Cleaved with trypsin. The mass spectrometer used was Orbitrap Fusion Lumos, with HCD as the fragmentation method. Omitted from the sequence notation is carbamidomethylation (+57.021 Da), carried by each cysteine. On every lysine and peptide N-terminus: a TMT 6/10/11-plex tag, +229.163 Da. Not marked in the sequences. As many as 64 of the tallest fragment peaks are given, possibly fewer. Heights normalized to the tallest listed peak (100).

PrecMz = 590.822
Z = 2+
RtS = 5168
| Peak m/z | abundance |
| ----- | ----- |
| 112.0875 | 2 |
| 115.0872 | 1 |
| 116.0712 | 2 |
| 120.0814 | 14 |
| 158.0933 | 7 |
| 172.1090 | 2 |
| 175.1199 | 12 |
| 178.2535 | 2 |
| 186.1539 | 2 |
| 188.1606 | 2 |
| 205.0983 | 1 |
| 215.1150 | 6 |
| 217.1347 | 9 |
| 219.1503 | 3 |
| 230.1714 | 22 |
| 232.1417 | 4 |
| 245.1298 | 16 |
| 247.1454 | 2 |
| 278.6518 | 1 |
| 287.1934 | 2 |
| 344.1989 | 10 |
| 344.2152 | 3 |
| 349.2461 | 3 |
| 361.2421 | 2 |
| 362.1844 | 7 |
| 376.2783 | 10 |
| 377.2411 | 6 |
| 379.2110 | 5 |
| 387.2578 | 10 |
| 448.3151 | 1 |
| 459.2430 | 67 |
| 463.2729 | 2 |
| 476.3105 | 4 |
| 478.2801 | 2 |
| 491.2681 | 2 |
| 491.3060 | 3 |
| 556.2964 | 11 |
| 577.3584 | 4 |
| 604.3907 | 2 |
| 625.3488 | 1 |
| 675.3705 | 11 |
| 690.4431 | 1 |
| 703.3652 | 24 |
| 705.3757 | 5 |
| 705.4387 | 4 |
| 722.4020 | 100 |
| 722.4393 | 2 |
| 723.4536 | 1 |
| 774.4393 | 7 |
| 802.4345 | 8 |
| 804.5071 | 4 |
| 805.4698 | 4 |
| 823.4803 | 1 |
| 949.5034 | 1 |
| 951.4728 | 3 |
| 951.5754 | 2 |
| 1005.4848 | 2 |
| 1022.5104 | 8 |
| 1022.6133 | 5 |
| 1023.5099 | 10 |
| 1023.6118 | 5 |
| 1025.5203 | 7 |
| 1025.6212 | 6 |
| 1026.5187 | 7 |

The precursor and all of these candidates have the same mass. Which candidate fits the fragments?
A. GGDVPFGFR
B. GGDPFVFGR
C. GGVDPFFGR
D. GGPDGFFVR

Final answer: B, GGDPFVFGR.

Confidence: 0.99
Fragment matches: 722.4020: y6, 459.2430: b3, 703.3652: b5, 230.1714: cleaved tag, 245.1298: internal PF, 120.0814: immonium F, 175.1199: y1, 556.2964: b4, 675.3705: a5, 344.1989: internal PFV, 217.1347: internal PF-CO, 802.4345: b6, 362.1844: y3-NH3, 158.0933: y1-NH3, 774.4393: a6, 215.1150: y2-NH3, 705.3757: y6-NH3, 379.2110: y3, 232.1417: y2, 344.2152: b2, 219.1503: internal FV-CO, 478.2801: y4, 287.1934: b1, 247.1454: internal FV, 491.2681: internal PFVF, 112.0875: immonium R-NH3, 205.0983: internal FG, 949.5034: b7, 625.3488: y5